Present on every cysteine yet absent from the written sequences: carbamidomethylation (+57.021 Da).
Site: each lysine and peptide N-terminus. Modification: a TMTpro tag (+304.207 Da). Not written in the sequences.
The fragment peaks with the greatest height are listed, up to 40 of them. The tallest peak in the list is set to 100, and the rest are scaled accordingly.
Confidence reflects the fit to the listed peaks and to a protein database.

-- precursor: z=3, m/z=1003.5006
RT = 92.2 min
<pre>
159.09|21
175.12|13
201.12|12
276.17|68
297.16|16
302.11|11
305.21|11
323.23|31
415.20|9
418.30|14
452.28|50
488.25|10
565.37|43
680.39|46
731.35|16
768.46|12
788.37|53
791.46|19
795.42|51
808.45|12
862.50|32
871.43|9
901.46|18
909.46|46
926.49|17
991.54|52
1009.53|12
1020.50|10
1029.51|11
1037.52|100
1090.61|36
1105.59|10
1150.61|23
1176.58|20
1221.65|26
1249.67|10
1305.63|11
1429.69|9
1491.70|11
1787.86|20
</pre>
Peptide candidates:
1. ITGTNAEVMPAQWEFQIGPCEGIR, probability 99%
Chemical formula: C126[13C]7H207N33[15N]2O40S2
Calculated mass: 3007.4857 Da
Mass error: -1.9 ppm
Intensity explained: 40%
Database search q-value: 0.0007
From protein: Glutamine synthetase (Glul, P09606)
Residues: 190-213
Taxon: Rattus norvegicus
Measured neutral mass: 3007.480 Da
Residues whose order the peaks leave open: T2-N5, P10-Q12, P19-I23
Interpreted peaks: immonium W = 159.09, y(1) = 175.12, internal-PAQ = 297.16, intact tag = 305.21, b(1) = 418.30, y(6) = 731.35, y(7) = 788.37, b(5) = 791.46, b(6) = 862.50, y(8) = 901.46, b(7) = 991.54, y(9) = 1029.51, b(8) = 1090.61, y(10) = 1176.58, b(9) = 1221.65, y(11) = 1305.63, y(12) = 1491.70, y(15) = 1787.86

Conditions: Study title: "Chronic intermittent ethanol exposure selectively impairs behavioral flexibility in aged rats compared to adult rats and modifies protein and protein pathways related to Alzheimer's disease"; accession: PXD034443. Organism: Rattus norvegicus. Sample details: material: hippocampus; time: aged (70 weeks old at start); tmt mix: ethanol gavage and water gavage rats; fraction: 6. The digesting enzyme was trypsin. Instrument for these spectra: Q Exactive HF.